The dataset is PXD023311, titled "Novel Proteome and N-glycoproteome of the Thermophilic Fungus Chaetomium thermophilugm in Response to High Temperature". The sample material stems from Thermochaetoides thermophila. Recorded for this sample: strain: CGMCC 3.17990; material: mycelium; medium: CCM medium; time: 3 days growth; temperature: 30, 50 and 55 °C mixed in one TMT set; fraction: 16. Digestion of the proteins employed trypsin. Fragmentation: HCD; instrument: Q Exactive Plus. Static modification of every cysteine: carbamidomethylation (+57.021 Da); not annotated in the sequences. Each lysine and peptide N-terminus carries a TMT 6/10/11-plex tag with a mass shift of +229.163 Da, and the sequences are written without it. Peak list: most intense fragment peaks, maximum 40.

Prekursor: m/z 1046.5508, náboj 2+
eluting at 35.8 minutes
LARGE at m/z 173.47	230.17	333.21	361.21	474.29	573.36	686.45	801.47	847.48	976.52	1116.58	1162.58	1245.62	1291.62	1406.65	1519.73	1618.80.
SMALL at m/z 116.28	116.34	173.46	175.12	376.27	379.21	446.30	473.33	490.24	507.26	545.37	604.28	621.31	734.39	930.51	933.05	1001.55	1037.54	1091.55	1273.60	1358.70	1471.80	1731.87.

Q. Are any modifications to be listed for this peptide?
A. None.

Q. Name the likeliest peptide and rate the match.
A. MLVLDEADELLNQGFR 0.99

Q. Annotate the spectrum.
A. 175.12 [y1], 230.17 [whole tag], 333.21 [a1], 361.21 [b1], 379.21 [y3], 446.30 [a2], 474.29 [b2], 490.24 [y4-NH3], 507.26 [y4], 545.37 [a3], 573.36 [b3], 604.28 [y5-NH3], 621.31 [y5], 686.45 [b4], 734.39 [y6], 801.47 [b5], 847.48 [y7], 930.51 [b6], 976.52 [y8], 1001.55 [b7], 1037.54 [parent-H2O++], 1091.55 [y9], 1116.58 [b8], 1162.58 [y10], 1245.62 [b9], 1273.60 [y11-H2O], 1291.62 [y11], 1358.70 [b10], 1406.65 [y12], 1471.80 [b11], 1519.73 [y13], 1618.80 [y14], 1731.87 [y15]

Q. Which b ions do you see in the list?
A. b1, b2, b3, b4, b5, b6, b7, b8, b9, b10 and b11.

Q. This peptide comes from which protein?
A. RNA helicase (CTHT_0027620, G0S768, Chaetomium thermophilum), residues 171 to 186.